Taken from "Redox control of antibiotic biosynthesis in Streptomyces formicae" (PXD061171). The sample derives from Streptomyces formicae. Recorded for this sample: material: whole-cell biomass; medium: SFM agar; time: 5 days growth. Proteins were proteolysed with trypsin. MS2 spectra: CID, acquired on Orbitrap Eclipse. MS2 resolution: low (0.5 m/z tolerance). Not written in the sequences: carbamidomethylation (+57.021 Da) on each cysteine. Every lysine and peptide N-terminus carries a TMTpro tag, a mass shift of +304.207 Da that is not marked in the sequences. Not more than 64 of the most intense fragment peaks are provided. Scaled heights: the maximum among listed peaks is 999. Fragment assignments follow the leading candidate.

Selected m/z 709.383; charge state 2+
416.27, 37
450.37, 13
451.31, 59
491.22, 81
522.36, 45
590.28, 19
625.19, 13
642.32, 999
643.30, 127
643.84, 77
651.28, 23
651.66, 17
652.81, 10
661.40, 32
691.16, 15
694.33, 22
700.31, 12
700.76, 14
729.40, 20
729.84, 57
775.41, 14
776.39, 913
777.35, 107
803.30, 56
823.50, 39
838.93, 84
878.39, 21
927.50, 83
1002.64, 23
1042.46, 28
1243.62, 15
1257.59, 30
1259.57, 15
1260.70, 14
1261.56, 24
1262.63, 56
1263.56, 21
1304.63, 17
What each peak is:
416.27	y3+ +QLR
642.32	y5+ +PE
927.50	y8+ +VAD
1042.46	y9+ +D
491.22	b2+ +AD
661.40	b4+ +VA
776.39	b5+ +D
1002.64	b7+ +PE
1243.62	b9+ +QL
777.35	b5+ 13C
Sequence: ADVADPEQLR
Certainty: 99%
Formula: C54[13C]7H101N15[15N]2O21
Theoretical neutral mass: 1416.7533 Da
Share of listed intensity explained: 71%
Observed mass: 1416.751 Da